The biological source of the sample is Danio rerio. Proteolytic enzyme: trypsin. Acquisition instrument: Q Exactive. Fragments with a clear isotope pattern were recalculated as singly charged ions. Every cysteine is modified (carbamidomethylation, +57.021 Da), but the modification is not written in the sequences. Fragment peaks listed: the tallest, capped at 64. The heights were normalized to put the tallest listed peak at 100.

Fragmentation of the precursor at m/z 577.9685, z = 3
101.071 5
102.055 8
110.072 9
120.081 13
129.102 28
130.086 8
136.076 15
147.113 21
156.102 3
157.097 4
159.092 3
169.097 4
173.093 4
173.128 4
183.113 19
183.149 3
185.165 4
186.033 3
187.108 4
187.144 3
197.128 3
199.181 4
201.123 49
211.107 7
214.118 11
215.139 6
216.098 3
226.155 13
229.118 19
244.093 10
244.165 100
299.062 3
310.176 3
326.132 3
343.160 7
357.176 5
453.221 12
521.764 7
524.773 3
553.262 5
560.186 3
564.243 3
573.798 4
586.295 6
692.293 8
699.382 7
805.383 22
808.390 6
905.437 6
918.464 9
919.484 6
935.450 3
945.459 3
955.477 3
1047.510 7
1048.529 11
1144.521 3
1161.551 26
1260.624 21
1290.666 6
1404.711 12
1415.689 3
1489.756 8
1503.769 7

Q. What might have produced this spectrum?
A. EVVNEILQYREDPK
Estimated confidence: 99%
Other possibilities: none

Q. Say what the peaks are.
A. 101.071 [imm(Q)] | 102.055 [a1] | 129.102 [y1-H2O] | 130.086 [y1-NH3] | 136.076 [imm(Y)] | 147.113 [y1] | 201.123 [a2] | 211.107 [b2-H2O] | 214.118 [int. VN] | 216.098 [int. NE-CO] | 226.155 [y2-H2O] | 229.118 [b2] | 244.093 [int. NE] | 244.165 [y2] | 310.176 [b3-H2O] | 343.160 [int. VNE] | 357.176 [int. NEI] | 524.773 [y8++] | 553.262 [b5-H2O] | 564.243 [int. YRED] | 935.450 [y7] | 1048.529 [y8] | 1290.666 [y10] | 1404.711 [y11] | 1503.769 [y12]

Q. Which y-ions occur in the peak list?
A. y1, y2, y7, y8, y10, y11 and y12.

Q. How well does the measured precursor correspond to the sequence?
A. -0.1 ppm, based on a calculated m/z of 577.9686.